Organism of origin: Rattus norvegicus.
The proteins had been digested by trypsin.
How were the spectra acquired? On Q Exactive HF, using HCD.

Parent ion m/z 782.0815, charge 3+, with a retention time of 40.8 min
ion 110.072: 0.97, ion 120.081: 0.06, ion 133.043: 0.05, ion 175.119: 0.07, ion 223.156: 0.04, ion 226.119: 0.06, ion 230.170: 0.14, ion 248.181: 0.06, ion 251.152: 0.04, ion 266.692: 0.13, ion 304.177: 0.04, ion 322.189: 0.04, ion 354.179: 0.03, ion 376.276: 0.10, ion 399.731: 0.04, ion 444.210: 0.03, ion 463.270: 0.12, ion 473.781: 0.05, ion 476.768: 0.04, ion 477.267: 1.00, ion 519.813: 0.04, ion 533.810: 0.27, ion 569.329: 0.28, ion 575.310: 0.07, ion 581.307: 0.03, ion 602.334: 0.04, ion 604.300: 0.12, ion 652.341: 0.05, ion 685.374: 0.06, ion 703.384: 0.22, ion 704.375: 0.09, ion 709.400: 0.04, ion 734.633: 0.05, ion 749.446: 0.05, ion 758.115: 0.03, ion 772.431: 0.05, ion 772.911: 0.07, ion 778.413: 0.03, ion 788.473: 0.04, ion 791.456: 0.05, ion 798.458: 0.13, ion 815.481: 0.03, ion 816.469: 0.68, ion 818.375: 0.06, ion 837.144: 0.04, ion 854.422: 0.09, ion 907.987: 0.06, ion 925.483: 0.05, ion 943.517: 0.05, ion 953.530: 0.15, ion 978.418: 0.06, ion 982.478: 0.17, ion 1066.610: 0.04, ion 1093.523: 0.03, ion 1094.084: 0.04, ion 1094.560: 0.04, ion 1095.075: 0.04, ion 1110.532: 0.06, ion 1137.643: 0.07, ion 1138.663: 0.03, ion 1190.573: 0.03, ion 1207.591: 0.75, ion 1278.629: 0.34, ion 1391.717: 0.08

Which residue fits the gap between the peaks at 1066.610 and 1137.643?
For a gap of 71.033, the match is alanine (A), with residue mass 71.037.

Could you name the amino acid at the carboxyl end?
Arginine (R).

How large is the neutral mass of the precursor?
In daltons, 2343.223, from (m/z − 1.00728) × 3.

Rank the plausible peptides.
[TMT6plex]-AEATTLHIAPQGAAMAASTFR - 0.99

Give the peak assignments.
110.07 -> imm. H, 120.08 -> imm. F, 175.12 -> y1, 223.16 -> internal LH-CO, 226.12 -> internal PQ, 230.17 -> tag ion, 251.15 -> internal LH, 304.18 -> y2-H2O, 322.19 -> y2, 354.18 -> internal APQG, 477.27 -> b7^2, 533.81 -> b8^2, 569.33 -> b9^2, 581.31 -> y5, 602.33 -> b4, 604.30 -> y12^2, 652.34 -> y6, 685.37 -> b5-H2O, 703.38 -> b5, 772.43 -> b14-H2O^2, 772.91 -> b14-NH3^2, 788.47 -> a6, 798.46 -> b6-H2O, 816.47 -> b6, 854.42 -> y8, 953.53 -> b7, 982.48 -> y10, 1066.61 -> b8, 1093.52 -> y11-NH3, 1110.53 -> y11, 1137.64 -> b9, 1190.57 -> y12-NH3, 1207.59 -> y12, 1278.63 -> y13, 1391.72 -> y14

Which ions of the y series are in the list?
y1, y2, y5, y6, y8, y10, y11, y12, y13 and y14.